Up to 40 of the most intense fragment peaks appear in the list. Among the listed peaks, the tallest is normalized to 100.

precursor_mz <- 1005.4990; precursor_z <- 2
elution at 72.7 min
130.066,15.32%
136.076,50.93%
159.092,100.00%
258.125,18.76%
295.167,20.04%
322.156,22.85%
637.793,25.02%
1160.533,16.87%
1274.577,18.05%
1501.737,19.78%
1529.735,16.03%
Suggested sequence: TDINSFRNPDNIAAWYL
How sure: 90%
Modified residues: none | Monoisotopic mass: 2008.9643 Da | Share of listed intensity explained: 88% | Source protein: Coagulation factor V (F5, F7DZ01) | Organism: Equus caballus
Ion assignments:
  159.09 imm W
  136.08 imm Y
  637.79 b11(2+)
  295.17 y2
  1501.74 a14
  258.13 int AW
  1274.58 b11
  1160.53 b10
  1529.74 b14

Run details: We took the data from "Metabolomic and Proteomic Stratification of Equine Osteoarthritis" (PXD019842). Sample origin: Equus caballus. Digestion of the proteins employed trypsin. Measurements were performed with Q Exactive as the instrument.